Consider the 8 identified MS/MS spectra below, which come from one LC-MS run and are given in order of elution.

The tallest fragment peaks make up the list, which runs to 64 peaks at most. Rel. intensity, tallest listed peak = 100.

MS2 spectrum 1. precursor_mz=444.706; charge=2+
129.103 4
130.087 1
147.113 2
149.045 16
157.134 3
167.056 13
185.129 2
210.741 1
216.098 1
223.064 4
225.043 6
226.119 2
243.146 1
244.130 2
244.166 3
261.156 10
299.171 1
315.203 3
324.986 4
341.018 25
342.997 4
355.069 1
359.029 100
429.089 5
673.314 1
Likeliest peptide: TNENDPAK, 90%
Share of listed intensity explained: 6% | Bonds covered: 3 of 7 | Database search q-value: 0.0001 | Species: Homo sapiens
Peaks accounted for: 129.10: y1-H2O | 130.09: y1-NH3 | 147.11: y1 | 216.10: b2 | 315.20: y3 | 673.31: y6

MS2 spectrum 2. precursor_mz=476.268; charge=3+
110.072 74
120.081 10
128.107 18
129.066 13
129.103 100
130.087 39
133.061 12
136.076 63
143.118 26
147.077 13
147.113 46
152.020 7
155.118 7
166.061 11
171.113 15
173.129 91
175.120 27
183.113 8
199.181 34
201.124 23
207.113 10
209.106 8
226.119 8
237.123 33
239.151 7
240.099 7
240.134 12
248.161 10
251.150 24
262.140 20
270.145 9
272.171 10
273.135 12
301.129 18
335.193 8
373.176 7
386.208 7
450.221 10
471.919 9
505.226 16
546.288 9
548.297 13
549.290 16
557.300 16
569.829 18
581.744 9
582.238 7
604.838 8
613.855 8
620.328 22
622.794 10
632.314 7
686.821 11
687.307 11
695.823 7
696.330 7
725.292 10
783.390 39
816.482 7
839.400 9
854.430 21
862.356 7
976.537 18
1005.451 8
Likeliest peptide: TVLHTETEIQKK, 90%
Share of listed intensity explained: 37% | Bonds covered: 4 of 11 | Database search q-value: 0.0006 | Species: Homo sapiens
Peaks accounted for: 110.07: imm. H | 129.10: y1-H2O | 130.09: y1-NH3 | 147.11: y1 | 173.13: a2 | 183.11: b2-H2O | 201.12: b2 | 548.30: y9-H2O 2+ | 557.30: y9 2+ | 604.84: y10-H2O 2+ | 976.54: y8

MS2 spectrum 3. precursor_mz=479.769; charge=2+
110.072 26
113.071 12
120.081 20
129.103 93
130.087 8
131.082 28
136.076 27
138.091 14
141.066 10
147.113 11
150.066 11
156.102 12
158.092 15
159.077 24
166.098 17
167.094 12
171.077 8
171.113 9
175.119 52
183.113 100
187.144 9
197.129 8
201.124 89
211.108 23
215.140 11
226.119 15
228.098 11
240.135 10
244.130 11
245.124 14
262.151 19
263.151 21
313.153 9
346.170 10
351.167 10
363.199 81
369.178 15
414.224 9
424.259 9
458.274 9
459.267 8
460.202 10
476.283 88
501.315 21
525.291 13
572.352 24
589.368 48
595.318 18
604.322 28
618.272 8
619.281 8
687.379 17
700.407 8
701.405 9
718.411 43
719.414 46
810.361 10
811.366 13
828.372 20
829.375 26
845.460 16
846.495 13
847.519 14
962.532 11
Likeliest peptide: KEELNAVR, 90%
Share of listed intensity explained: 9% | Bonds covered: 4 of 7 | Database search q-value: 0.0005 | Species: Homo sapiens
Peaks accounted for: 158.09: y1-NH3 | 175.12: y1 | 240.14: b2-H2O | 369.18: b3-H2O | 459.27: y4 | 572.35: y5 | 701.41: y6

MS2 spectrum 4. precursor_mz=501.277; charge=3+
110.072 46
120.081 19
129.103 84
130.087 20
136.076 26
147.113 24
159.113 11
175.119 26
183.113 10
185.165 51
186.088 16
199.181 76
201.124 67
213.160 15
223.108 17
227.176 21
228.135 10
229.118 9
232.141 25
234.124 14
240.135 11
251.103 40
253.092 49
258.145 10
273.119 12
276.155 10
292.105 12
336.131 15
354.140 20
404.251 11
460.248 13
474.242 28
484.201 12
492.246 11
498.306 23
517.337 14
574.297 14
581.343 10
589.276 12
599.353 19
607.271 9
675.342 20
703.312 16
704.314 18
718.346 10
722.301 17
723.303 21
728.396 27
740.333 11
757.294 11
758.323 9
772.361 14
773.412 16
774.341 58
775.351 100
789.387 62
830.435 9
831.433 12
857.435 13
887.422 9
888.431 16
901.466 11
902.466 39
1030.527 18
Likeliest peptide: IRLDTEEQLKEK, 90%
Share of listed intensity explained: 18% | Bonds covered: 8 of 11 | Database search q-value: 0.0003 | Species: Homo sapiens
Peaks accounted for: 129.10: y1-H2O | 130.09: y1-NH3 | 147.11: y1 | 258.15: y2-H2O | 276.16: y2 | 404.25: y3 | 498.31: b4 | 517.34: y4 | 581.34: b5-H2O | 599.35: b5 | 728.40: b6 | 857.44: b7

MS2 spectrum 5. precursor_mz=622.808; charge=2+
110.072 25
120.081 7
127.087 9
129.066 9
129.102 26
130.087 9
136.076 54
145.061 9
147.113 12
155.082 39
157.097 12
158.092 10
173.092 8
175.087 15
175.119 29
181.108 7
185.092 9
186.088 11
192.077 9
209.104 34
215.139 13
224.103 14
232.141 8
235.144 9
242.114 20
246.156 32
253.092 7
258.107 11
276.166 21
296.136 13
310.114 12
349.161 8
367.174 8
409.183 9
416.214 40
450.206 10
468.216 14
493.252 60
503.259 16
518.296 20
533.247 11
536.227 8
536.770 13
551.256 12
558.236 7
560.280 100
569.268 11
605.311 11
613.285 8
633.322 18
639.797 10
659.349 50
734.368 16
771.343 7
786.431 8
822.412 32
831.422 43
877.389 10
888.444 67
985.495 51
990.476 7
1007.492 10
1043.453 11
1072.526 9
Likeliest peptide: ATSPGPTDLETR, 99%
Share of listed intensity explained: 40% | Bonds covered: 9 of 11 | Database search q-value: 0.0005 | Species: Homo sapiens
Peaks accounted for: 155.08: b2-H2O | 157.10: int. SP-CO | 158.09: y1-NH3 | 173.09: b2 | 175.12: y1 | 185.09: int. SP | 242.11: b3-H2O | 276.17: y2 | 416.21: y7 2+ | 493.25: y9 2+ | 518.30: y4 | 536.77: y10 2+ | 633.32: y5 | 734.37: y6 | 831.42: y7 | 888.44: y8 | 985.50: y9 | 1072.53: y10

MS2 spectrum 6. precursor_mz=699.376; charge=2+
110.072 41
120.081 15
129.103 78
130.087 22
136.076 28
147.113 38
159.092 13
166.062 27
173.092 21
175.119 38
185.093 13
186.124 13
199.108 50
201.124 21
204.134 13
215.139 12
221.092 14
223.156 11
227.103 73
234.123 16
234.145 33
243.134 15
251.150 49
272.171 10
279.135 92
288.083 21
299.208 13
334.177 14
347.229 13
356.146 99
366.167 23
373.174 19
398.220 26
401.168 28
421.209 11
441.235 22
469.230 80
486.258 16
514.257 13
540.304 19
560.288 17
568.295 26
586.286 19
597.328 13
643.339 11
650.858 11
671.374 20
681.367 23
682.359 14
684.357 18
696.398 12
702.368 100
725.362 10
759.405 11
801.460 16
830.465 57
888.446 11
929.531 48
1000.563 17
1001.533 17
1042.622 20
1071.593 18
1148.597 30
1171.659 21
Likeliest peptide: QVEQTKEHALSK, 90%
Share of listed intensity explained: 17% | Bonds covered: 5 of 11 | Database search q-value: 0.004 | Species: Homo sapiens
Peaks accounted for: 110.07: imm. H | 129.10: y1-H2O | 130.09: y1-NH3 | 147.11: y1 | 234.15: y2 | 334.18: y6-NH3 2+ | 347.23: y3 | 398.22: y7-NH3 2+ | 586.29: b5 | 684.36: y6
Probably mixed in: IHFIEAQDLQGK (2+, m/z 699.88): 204.13: y2 | 251.15: b2 | 759.41: y7 | 888.45: y8 | 1001.53: y9 | 1148.60: y10

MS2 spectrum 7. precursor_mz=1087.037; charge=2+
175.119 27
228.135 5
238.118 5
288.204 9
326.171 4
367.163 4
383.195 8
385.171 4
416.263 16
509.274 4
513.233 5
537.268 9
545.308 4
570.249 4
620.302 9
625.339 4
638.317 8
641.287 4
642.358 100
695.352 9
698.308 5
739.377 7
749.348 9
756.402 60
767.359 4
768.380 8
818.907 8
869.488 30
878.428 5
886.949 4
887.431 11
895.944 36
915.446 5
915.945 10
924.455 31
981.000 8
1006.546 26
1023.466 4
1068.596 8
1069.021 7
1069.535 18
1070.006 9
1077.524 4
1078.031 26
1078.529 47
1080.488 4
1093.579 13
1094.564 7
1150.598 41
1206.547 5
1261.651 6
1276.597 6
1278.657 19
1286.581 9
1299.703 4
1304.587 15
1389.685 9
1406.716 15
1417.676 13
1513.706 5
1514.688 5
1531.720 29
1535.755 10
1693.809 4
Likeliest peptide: (pyro)-QTLGPGTEQQGSHLNPEQLR, 99%
Share of listed intensity explained: 89% | Bonds covered: 17 of 19 | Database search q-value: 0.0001 | Species: Homo sapiens
Peaks accounted for: 175.12: y1 | 228.14: int. LN | 288.20: y2 | 326.17: b3 | 383.20: b4 | 385.17: int. PGTE | 416.26: y3 | 509.27: a6 | 513.23: int. PGTEQ | 537.27: b6 | 545.31: y4 | 620.30: b7-H2O | 625.34: y5-NH3 | 638.32: b7 | 641.29: int. PGTEQQ | 642.36: y5 | 695.35: y12-NH3 2+ | 739.38: y6-NH3 | 749.35: b8-H2O | 756.40: y6 | 767.36: b8 | 768.38: y13 2+ | 818.91: y14 2+ | 869.49: y7 | 886.95: y16-H2O 2+ | 887.43: y16-NH3 2+ | 895.94: y16 2+ | 915.45: y17-H2O 2+ | 915.95: y17-NH3 2+ | 924.46: y17 2+ | 981.00: y18 2+ | 1006.55: y8 | 1023.47: b10 | 1078.03: precursor-H2O 2+ | 1078.53: precursor-NH3 2+ | 1080.49: b11 | 1093.58: y9 | 1150.60: y10 | 1276.60: a13 | 1278.66: y11 | 1286.58: b13-H2O | 1304.59: b13 | 1389.69: y12-NH3 | 1406.72: y12 | 1417.68: b14 | 1513.71: b15-H2O | 1514.69: b15-NH3 | 1531.72: b15 | 1535.76: y13

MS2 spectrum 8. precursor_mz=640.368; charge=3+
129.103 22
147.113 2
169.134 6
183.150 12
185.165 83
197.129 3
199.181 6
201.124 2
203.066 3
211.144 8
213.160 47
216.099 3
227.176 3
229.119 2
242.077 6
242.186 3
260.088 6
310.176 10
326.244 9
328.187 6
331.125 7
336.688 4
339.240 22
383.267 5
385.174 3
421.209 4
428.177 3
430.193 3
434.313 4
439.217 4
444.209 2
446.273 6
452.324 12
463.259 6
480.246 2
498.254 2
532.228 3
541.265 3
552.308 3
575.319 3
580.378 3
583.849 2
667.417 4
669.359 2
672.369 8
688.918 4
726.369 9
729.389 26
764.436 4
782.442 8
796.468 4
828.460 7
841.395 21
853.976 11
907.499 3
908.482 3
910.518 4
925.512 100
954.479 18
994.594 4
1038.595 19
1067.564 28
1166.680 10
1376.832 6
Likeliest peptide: VLDSGAPIKIPVGPETLGR, 90%
Share of listed intensity explained: 72% | Bonds covered: 12 of 18 | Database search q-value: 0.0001 | Species: Homo sapiens
Peaks accounted for: 169.13: int. PV-CO | 183.15: int. PI-CO | 185.17: a2 | 197.13: int. PV | 201.12: int. LD-CO | 203.07: int. DS | 211.14: int. PI | 213.16: b2 | 216.10: int. SGA | 229.12: int. LD | 242.08: int. DSG-H2O | 242.19: int. IK | 260.09: int. DSG | 310.18: b3-H2O | 328.19: b3 | 331.13: int. DSGA | 336.69: y6 2+ | 339.24: int. PIK | 385.17: int. GPET | 446.27: y4 | 452.32: int. PIKI | 463.26: y9 2+ | 480.25: int. PVGPE | 498.25: int. PETLG | 575.32: y5 | 583.85: y11 2+ | 672.37: y6 | 688.92: y13 2+ | 729.39: y7 | 796.47: y16 2+ | 828.46: y8 | 853.98: y17 2+ | 907.50: y9-H2O | 908.48: y9-NH3 | 910.52: y18 2+ | 925.51: y9 | 994.59: b10 | 1038.60: y10 | 1376.83: y13

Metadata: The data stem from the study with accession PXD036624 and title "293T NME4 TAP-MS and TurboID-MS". This sample is of Homo sapiens origin. Recorded for this sample: strain: HEK293T; material: cells; treatment: bait: NME4. The peptides result from digestion with trypsin. The mass spectrometer used was Q Exactive HF, with HCD as the fragmentation method.